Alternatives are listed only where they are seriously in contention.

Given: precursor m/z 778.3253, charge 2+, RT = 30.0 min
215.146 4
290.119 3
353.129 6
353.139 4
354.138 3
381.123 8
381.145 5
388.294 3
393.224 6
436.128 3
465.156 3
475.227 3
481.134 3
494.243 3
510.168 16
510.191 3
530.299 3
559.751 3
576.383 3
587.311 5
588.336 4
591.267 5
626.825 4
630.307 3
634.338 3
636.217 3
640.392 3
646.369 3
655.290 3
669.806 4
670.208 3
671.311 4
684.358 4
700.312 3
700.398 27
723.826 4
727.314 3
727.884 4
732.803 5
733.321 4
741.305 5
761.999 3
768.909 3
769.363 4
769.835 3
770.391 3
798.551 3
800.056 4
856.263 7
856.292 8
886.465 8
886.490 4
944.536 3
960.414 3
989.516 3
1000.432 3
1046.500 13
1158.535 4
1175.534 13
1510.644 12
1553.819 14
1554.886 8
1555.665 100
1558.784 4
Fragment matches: 1555.67 = prec, 700.40 = y6, 510.17 = b3, 1175.53 = y10, 1046.50 = y9, 381.12 = b2, 886.47 = y8, 856.26 = b6, 353.13 = a2, 393.22 = y3, 587.31 = y5, 669.81 = y11 2+, 1158.54 = y10-NH3, 670.21 = b4
Ranking: {"(+57.02)-C(+57.02)YEC(+57.02)GELGHFAR": "90%"}
Matched intensity: 53%
Precursor neutral mass: 1554.636 Da
Residues the ladder does not order: G5-E6, G8-H9, F10-R12

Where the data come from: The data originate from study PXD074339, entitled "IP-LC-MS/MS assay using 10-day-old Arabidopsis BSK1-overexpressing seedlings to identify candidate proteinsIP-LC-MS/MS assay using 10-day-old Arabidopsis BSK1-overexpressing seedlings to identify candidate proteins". Species: Arabidopsis thaliana. Experimental condition: material: seedlings; time: 10 days; extract: anti-GFP immunoprecipitation. Cleaved with trypsin. Which instrument and fragmentation? timsTOF Pro and CID.